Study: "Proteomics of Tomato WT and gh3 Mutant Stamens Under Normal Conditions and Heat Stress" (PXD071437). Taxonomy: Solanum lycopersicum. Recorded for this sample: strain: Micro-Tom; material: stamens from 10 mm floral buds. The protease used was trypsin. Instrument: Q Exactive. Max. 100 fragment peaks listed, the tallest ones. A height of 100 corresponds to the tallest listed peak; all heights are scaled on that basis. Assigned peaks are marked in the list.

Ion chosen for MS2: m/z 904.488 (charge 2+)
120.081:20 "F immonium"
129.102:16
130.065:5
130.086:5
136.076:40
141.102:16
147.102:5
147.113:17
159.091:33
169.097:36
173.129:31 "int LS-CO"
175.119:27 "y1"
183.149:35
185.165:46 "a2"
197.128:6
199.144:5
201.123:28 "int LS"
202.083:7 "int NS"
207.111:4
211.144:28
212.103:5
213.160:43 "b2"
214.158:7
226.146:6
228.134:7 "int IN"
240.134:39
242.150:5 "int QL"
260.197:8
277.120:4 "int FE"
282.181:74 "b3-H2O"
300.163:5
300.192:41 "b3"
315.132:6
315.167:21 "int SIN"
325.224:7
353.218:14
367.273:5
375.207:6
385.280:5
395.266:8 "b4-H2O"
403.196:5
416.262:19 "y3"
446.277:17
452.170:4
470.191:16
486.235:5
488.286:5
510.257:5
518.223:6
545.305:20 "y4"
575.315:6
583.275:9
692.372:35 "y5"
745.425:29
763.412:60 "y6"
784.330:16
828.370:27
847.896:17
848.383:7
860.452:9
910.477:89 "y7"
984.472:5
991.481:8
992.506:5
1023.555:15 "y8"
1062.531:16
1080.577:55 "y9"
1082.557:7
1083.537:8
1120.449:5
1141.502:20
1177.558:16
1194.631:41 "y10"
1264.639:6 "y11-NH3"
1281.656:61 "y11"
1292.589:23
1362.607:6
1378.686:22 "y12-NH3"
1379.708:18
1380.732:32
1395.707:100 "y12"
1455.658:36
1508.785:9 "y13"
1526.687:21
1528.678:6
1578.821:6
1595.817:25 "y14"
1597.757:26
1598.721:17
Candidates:
* VLSINSNGLFAFEQLR | near certain, 99%
Formula: C82H130N22O24
Theoretical neutral mass: 1806.9628 Da
Bonds covered: 13 of 15
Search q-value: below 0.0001
Protein: Probable glucan 1,3-alpha-glucosidase (gluII, A0A3Q7G3K3)
Location: 171-186
Species: Solanum lycopersicum
Further peaks fit a co-eluting peptide: LPAAYDDAMDGLEWLK (2+, m/z 904.43): 147.113 = y1 | 211.144 = b2 | 260.197 = y2 | 353.218 = b4 | 446.277 = y3 | 575.315 = y4 | 745.425 = y6 | 860.452 = y7 | 1062.531 = y9 | 1177.558 = y10 | 1292.589 = y11 | 1526.687 = y13